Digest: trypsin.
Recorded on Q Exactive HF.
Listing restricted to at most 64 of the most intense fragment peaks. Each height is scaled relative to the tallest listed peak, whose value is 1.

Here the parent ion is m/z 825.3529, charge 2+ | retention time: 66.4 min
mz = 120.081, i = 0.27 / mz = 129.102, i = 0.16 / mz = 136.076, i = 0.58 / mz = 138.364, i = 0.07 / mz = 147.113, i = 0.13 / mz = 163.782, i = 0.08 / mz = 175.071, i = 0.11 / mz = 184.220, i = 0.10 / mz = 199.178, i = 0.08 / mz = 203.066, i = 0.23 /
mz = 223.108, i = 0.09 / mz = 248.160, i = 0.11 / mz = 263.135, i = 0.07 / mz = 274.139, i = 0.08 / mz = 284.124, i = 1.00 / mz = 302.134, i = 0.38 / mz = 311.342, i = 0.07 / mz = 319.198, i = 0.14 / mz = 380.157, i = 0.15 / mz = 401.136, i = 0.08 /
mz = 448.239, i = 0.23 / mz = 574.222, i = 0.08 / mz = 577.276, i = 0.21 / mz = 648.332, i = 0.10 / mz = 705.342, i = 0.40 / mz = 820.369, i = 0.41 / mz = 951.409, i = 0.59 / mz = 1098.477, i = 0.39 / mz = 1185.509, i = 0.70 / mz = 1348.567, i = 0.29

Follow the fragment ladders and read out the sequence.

The precursor ion at m/z 825.3529 carries charge 2+, so its neutral mass is 1648.691 Da.

Series: y; read from: C-terminus; start: water plus a proton (19.018):
y1 147.113: +128.095 = K
y2 248.160: +101.047 = T
y3 319.198: +71.038 = A
y4 448.239: +129.041 = E
y5 577.276: +129.037 = E
y? 705.342: +128.066 = maybe Q, or A + G; order not shown
y? 820.369: +115.027 = D
y? 951.409: +131.040 = M
y? 1098.477: +147.068 = F
y? 1185.509: +87.032 = S
y? 1348.567: +163.058 = Y
Taking the last y ion from MH+ leaves 301.13 = residues left unassigned

Reading the b ions from the N-terminus, with a proton (1.007) as the start:
b2 203.066: +202.059 = maybe A + M, or D + S; order not shown
b3 302.134: +99.068 = V

These steps get as far as <202.059>VYSFMD<128.066>EEATK, leaving the gaps open.

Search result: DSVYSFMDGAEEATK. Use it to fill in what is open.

DS weighs 202.059, for the gap of 202.059.
GA weighs 128.059, for the gap of 128.066.
The whole peptide comes to 1648.693 Da, against 1648.691 measured.

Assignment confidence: 99%
Peak identities: 120.081 [imm(F)], 129.102 [y1-H2O+], 136.076 [imm(Y)], 147.113 [y1+], 175.071 [a2+], 203.066 [b2+], 248.160 [y2+], 274.139 [a3+], 284.124 [b3-H2O+], 302.134 [b3+], 319.198 [y3+], 448.239 [y4+], 577.276 [y5+], 705.342 [y7+], 820.369 [y8+], 951.409 [y9+], 1098.477 [y10+], 1185.509 [y11+], 1348.567 [y12+]